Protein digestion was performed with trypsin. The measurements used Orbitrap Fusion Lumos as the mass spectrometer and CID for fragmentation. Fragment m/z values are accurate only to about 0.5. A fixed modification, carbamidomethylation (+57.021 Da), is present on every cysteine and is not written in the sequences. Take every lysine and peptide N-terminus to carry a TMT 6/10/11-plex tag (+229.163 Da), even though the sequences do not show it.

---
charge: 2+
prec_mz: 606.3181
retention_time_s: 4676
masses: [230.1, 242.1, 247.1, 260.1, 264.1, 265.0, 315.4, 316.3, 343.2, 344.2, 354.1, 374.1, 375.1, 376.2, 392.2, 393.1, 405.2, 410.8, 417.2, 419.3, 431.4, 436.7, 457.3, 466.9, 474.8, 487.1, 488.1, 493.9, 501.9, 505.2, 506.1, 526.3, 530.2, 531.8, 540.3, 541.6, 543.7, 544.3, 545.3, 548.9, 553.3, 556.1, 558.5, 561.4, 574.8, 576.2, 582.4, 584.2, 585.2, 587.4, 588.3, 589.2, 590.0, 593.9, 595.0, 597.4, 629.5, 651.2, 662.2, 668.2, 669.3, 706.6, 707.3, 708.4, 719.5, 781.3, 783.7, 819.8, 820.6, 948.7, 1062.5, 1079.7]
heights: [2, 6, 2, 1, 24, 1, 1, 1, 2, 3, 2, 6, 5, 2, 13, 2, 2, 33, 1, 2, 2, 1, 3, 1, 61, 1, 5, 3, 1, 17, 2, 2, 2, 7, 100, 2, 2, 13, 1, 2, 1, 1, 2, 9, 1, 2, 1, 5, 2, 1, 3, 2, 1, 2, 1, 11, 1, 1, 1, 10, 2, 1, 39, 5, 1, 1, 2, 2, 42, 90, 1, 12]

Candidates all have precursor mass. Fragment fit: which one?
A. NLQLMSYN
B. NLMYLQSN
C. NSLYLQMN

Which one? C, NSLYLQMN. Totals of matched b and y ions: 4 for A, 4 for B and 12 for C.

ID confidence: very strong
Peak assignments:
y(2)+: 264.1
y(3)+: 392.2
y(4)+: 505.2
y(5)+: 668.2
b(1)+: 344.2
b(3)+: 544.3
b(4)+: 707.3
b(5)+: 820.6
b(6)+: 948.7
b(7)+: 1079.7
y(3)-H2O+: 374.1
y(4)-NH3+: 488.1
precursor-H2O++: 597.4
y(3)+ M+1: 393.1
y(4)+ M+1: 506.1
b(3)+ M+1: 545.3
y(5)+ M+1: 669.3
b(4)+ M+1: 708.4